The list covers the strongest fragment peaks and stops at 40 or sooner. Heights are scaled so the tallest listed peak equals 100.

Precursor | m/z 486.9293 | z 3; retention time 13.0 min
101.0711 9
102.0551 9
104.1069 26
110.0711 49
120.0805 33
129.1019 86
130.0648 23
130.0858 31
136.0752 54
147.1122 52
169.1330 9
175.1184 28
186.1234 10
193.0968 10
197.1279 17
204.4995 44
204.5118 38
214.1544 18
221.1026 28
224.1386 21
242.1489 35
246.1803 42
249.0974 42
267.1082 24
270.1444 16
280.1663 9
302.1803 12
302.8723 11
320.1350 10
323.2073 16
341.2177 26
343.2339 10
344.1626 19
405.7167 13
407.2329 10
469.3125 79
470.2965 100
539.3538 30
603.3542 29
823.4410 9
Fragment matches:
147.1122,y1
407.2329,y3
603.3542,y5
302.1803,y5++
823.4410,y7
267.1082,b2
129.1019,y1-H2O
130.0858,y1-NH3
343.2339,y3-CH4SO
539.3538,y5-CH4SO
249.0974,b2-H2O
320.1350,b3-H2O
102.0551,a1
344.1626,int PVM[Oxidation]
110.0711,imm H
136.0752,imm Y
Top candidate: EHAGKIGYPVM[Oxidation]IK (confidence 90%)
Calculated monoisotopic mass: 1457.7701 Da
Intensity explained: 42%
Protein: Methylcrotonoyl-CoA carboxylase subunit alpha, mitochondrial (Mccc1, Q99MR8)
Species: Mus musculus
Precursor neutral mass: 1457.766 Da
Residues whose order the peaks leave open: E1-H2, A3-I6, G7-Y8, P9-V10, M11-I12

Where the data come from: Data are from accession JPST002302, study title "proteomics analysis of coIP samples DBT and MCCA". The biological source of the sample is Mus musculus. The protein sample was treated with trypsin for digestion. Run on Q Exactive, fragmented with HCD.